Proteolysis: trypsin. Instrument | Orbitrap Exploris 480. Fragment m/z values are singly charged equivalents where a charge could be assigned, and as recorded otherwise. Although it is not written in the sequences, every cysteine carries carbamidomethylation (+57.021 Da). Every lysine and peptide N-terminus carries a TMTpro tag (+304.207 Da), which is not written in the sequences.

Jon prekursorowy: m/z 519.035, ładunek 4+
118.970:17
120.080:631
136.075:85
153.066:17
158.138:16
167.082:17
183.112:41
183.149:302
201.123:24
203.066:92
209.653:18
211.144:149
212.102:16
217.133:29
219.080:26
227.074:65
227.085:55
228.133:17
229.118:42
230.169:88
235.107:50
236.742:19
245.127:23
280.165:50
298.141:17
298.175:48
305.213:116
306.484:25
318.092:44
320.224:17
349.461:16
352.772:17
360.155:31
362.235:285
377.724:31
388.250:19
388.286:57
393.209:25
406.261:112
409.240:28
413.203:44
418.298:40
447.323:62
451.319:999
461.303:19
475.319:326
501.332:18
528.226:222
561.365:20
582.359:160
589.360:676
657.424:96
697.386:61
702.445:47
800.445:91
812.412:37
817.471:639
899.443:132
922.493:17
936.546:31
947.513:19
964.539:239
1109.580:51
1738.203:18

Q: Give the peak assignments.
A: 120.080 is immonium F, 183.112 is int LS-H2O, 183.149 is int PL-CO, 201.123 is int LS, 203.066 is int SD, 211.144 is int PL, 217.133 is int FP-CO, 228.133 is int LN, 229.118 is int LD, 245.127 is int FP, 280.165 is int PLS-H2O, 298.175 is int PLS, 305.213 is cleaved tag, 318.092 is int SDD, 360.155 is int DFP, 362.235 is b1, 413.203 is int PLSD, 447.323 is a2, 451.319 is y1, 475.319 is b2, 528.226 is int PLSDD, 561.365 is a3, 582.359 is y2, 589.360 is b3, 697.386 is y3, 702.445 is b4, 800.445 is b5-NH3, 812.412 is y4, 817.471 is b5, 899.443 is y5, 936.546 is a6, 947.513 is b6-NH3, 964.539 is b6, 1109.580 is y7

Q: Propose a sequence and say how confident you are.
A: {"GLNLDFPLSDDMK": "99%"}

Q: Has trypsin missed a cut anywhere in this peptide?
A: None present.